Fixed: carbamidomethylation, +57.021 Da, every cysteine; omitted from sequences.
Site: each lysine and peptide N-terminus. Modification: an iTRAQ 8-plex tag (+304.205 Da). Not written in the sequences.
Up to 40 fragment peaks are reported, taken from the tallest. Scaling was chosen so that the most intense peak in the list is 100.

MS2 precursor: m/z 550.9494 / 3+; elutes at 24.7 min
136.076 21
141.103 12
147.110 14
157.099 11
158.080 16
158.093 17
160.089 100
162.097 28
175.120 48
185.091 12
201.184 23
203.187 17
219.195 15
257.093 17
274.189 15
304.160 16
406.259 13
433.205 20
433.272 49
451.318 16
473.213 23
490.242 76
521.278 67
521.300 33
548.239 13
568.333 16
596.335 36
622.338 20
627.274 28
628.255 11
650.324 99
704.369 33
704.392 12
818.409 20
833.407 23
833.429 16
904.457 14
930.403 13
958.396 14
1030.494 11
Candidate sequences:
#1 TDEPAETLPSMR [99%]
Elemental formula: C62[13C]7H115N18[15N]O25S
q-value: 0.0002
Protein match: E3 ubiquitin-protein ligase RAD18 (Rad18, Q9QXK2)
Organism: Mus musculus
Measured neutral mass: 1649.826 Da
Peak labels: 175.120 (y1) | 490.242 (y4) | 704.369 (y6) | 833.429 (y7) | 904.457 (y8) | 406.259 (b1) | 521.278 (b2) | 650.324 (b3) | 818.409 (b5) | 158.093 (y1-17) | 473.213 (y4-17) | 1030.494 (b7-18) | 622.338 (a3) | 185.091 (internal PS)

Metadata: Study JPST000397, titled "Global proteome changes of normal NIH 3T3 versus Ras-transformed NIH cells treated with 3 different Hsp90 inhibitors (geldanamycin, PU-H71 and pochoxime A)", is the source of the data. The sample derives from Mus musculus. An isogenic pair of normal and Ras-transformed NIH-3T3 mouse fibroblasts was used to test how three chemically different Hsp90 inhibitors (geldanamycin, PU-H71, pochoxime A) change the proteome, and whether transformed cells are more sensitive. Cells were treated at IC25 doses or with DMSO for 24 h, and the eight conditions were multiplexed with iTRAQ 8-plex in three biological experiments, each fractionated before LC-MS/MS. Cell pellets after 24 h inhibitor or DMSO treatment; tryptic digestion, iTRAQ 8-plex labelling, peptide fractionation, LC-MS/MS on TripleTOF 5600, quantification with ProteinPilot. Recorded for this sample: material: cultured fibroblast cells; time: 24 h treatment; medium: DMEM with 10% fetal bovine serum; mixed in run: normal NIH-3T3 and Ras-transformed NIH-3T3 cells treated with vehicle (DMSO), geldanamycin, PU-H71 or pochoxime A. Digest: trypsin. Data were collected on TripleTOF 5600.